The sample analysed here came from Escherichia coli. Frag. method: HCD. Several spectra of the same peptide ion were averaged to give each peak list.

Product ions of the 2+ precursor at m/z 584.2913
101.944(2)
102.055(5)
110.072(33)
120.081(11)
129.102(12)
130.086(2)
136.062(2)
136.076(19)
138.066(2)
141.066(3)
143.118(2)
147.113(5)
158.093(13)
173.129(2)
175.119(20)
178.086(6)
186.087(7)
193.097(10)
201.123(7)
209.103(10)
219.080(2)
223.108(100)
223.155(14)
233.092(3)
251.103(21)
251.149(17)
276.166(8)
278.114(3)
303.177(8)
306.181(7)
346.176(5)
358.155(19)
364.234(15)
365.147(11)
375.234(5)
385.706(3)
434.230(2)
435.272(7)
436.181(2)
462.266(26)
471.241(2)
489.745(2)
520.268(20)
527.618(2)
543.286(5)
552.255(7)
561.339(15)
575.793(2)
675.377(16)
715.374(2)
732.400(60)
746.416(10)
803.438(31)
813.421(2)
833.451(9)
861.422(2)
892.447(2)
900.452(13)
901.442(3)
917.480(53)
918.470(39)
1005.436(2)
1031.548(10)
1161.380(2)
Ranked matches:
1) SYNAGNVSVTR | high, 99%
Modified residues: none
Theoretical neutral mass: 1166.5680 Da
Protein match: 6-phosphogluconolactonase (pgl, P52697)
Order not shown by the fragments: S1-Y2
Peak labels: a2+ (223.108), y7+ (732.400), y9+ (917.480), y9+ 13C (918.470), y8+ (803.438), y4+ (462.266), b2+ (251.103), y1+ (175.119), imm Y (136.076), y6+ (675.377), y5+ (561.339), y1-NH3+ (158.093), y9-NH3+ (900.452), b3+ (365.147), y2+ (276.166), internal VT (201.123), internal NA (186.087), y3+ (375.234), y9-NH3+ 13C (901.442), b2-H2O+ (233.092), internal YN (278.114), internal VT-CO (173.129), y7-NH3+ (715.374), b4+ (436.181)